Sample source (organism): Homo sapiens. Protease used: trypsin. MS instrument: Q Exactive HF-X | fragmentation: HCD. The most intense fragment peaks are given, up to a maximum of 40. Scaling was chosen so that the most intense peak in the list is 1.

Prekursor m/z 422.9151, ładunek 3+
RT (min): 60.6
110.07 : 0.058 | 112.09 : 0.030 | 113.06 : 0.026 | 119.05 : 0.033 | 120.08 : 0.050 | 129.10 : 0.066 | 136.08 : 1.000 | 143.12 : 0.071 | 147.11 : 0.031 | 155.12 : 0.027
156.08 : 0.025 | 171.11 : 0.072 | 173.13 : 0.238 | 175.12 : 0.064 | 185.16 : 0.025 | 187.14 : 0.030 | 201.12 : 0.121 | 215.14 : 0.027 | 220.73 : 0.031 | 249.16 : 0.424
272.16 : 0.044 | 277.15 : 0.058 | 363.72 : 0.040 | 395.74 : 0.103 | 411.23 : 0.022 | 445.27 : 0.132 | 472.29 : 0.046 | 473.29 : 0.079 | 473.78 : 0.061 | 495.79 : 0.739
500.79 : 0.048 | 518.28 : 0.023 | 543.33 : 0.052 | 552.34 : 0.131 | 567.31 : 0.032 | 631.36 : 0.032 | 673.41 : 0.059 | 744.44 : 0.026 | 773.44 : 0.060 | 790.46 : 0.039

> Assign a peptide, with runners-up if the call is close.
YLTVAAIFRGR
Chance of being right: 99%

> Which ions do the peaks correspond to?
112.09 Imm-R-NH3, 120.08 Imm-F, 136.08 Imm-Y, 143.12 internal VA-CO, 171.11 internal VA, 173.13 internal TV-CO, 175.12 y1, 187.14 internal LT-CO, 201.12 internal TV, 215.14 internal LT, 249.16 a2, 272.16 internal TVA, 277.15 b2, 395.74 y7++, 445.27 y8++, 495.79 y9++, 518.28 y4-NH3, 543.33 y10-H2O++, 552.34 y10++, 631.36 y5-NH3, 773.44 y7-NH3, 790.46 y7

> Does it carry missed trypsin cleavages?
missed=1; after R9.

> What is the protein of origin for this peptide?
Tubulin beta-2A chain (TUBB2A, Q13885), residues 310 to 320 (other genes whose proteins hold it: 2).

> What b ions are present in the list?
b2.